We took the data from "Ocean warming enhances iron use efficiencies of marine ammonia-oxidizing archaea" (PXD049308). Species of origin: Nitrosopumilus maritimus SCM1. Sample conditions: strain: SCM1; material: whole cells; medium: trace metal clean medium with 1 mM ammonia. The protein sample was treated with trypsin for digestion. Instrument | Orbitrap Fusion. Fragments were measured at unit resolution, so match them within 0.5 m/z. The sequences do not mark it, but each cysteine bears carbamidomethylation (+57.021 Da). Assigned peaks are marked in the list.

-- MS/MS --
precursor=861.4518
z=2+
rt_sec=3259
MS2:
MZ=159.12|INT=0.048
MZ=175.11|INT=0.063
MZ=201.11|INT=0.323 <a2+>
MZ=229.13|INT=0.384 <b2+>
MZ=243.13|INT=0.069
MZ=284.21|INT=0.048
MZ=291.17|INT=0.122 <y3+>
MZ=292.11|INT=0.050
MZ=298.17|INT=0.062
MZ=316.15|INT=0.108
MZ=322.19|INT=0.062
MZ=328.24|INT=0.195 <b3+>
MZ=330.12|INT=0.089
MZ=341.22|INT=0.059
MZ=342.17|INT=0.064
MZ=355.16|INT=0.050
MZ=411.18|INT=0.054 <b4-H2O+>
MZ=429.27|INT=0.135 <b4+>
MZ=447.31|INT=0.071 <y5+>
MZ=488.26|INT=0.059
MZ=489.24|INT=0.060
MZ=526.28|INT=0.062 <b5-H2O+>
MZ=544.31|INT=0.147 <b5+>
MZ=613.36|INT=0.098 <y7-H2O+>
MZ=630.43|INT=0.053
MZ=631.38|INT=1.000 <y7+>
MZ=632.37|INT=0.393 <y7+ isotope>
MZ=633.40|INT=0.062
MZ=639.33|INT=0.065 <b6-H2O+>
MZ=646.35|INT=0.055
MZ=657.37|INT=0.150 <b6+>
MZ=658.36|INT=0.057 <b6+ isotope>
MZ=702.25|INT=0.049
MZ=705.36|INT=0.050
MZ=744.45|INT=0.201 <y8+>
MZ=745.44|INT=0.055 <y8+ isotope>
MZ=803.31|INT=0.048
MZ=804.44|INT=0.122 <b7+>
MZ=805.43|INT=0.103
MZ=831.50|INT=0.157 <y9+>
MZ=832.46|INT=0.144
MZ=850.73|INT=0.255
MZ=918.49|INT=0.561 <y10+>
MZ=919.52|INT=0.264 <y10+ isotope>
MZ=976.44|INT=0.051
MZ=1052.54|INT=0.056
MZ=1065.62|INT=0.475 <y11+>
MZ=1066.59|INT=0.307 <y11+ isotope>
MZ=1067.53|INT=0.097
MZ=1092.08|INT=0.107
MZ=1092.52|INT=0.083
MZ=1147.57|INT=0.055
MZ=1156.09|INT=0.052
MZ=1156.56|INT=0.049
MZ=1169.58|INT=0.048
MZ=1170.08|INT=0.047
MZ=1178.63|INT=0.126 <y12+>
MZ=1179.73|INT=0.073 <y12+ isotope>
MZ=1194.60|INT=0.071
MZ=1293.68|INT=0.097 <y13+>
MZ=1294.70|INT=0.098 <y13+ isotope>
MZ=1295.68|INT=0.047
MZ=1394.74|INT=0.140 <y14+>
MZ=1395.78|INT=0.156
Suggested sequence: DLVTDLFSSIPSGVGSK
P(correct): 99%
Also possible: none close
PTMs: none | Formula: C76H124N18O27 | Explained intensity: 69% | Bonds covered: 11 of 16 | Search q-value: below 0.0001 | Taxon: Nitrosopumilus maritimus